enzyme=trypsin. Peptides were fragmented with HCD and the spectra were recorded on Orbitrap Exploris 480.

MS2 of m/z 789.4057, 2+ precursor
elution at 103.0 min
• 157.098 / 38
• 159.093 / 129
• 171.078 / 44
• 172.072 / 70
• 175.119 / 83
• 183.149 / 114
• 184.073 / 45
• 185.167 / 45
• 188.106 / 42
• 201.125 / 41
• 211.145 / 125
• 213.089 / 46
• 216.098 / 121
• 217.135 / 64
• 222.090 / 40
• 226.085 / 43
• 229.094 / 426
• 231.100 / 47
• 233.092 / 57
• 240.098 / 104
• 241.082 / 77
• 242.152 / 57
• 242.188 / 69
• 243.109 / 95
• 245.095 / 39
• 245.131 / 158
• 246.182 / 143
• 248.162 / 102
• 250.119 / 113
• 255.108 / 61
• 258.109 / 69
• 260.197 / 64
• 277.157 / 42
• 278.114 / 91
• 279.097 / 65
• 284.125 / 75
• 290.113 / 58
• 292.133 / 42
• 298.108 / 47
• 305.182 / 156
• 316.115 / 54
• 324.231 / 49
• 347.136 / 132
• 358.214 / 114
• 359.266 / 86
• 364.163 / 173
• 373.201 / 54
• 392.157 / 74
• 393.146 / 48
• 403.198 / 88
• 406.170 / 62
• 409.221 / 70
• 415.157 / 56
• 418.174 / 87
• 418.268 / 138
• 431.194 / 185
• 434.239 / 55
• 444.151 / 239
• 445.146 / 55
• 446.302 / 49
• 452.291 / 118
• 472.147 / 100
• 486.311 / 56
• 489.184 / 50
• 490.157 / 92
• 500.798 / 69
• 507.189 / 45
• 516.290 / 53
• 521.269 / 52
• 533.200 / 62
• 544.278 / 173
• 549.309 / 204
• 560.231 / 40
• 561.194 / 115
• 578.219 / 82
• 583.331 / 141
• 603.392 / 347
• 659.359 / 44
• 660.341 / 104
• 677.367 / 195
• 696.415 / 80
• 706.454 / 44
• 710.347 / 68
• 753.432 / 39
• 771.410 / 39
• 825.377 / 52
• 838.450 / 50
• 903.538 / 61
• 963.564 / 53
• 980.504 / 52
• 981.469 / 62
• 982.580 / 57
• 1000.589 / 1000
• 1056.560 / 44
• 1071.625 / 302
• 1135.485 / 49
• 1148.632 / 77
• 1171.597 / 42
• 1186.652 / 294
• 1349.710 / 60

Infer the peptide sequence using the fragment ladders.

The neutral mass of the precursor (m/z 789.4057, 2+) is 1576.797 Da.

y series, read from the C-terminus, starting from water plus a proton (19.018):
y2 248.162: +229.144 = maybe K + T; order not shown
y3 305.182: +57.020 = G
y4 418.268: +113.086 = L/I
y5 549.309: +131.041 = M
y6 677.367: +128.058 = Q
y8 903.538: +226.171 = maybe L/I + L/I
y9 1000.589: +97.051 = P
y10 1071.625: +71.036 = A
y11 1186.652: +115.027 = D
y12 1349.710: +163.058 = Y
Gap between the last y ion and the whole peptide (MH+): 228.09 = maybe D + L/I, or E + V, or M + P, or N + N; order not shown

b fragments, read from the N-terminus, starting with one proton (1.007):
b? 229.094: +228.087 = maybe M + P, or N + N; order not shown
b? 392.157: +163.063 = Y
b? 507.189: +115.032 = D
b? 578.219: +71.030 = A

From these steps alone: <gap 228.087>YDAP<gap 226.171>QMLG<gap 229.144>. I and L are not distinguished.

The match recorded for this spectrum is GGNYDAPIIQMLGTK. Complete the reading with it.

GGN accounts for the 228.087 gap (calc. 228.086).
II accounts for the 226.171 gap (calc. 226.168).
TK accounts for the 229.144 gap (calc. 229.143).
Whole peptide: calculated 1576.792 Da, measured 1576.797.

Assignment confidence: 0.99
What each peak is: 229.09: b3, 248.16: y2, 284.13: int DAP, 305.18: y3, 324.23: int PII, 364.16: a4, 392.16: b4, 418.27: y4, 452.29: int PIIQ, 490.16: b5-NH3, 500.80: y9++, 507.19: b5, 549.31: y5, 561.19: b6-NH3, 578.22: b6, 583.33: int PIIQM, 659.36: y6-H2O, 660.34: y6-NH3, 677.37: y6, 696.42: int PIIQML, 903.54: y8, 982.58: y9-H2O, 1000.59: y9, 1071.63: y10, 1186.65: y11, 1349.71: y12